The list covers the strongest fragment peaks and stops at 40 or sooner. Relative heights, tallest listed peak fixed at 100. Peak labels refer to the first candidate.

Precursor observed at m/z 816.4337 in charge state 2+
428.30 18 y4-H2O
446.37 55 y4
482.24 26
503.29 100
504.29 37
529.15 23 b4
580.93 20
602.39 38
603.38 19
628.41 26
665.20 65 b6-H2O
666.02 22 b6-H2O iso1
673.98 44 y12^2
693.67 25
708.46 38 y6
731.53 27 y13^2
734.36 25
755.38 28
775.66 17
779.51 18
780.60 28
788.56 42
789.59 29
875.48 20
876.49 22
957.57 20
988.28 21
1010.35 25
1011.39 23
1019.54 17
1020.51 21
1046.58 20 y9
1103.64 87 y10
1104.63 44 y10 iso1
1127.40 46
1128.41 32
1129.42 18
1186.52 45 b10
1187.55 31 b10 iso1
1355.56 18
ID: [Carbamidomethyl]-IDQDGPKLFDSLVK
Match confidence: 80%
Next best: none
Observed mass: 1630.853 Da

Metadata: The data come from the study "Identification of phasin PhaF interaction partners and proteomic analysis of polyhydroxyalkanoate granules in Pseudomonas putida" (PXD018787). Sample source (organism): Pseudomonas putida KT2440. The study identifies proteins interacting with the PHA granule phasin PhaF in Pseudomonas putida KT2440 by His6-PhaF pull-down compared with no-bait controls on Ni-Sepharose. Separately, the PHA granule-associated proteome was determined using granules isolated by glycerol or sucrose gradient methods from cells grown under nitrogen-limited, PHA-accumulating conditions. Conditions of this sample: strain: KT2440; material: soluble cell lysate, Ni-Sepharose eluate; treatment: His6-PhaF bait pull-down; medium: M63 nitrogen-limited minimal medium with 15 mM sodium octanoate; time: 24 hours; extract: Ni-Sepharose affinity elution. The digestion used trypsin. MS/MS on LTQ Orbitrap Velos, fragmentation by CID. MS2 resolution: low (0.5 m/z tolerance).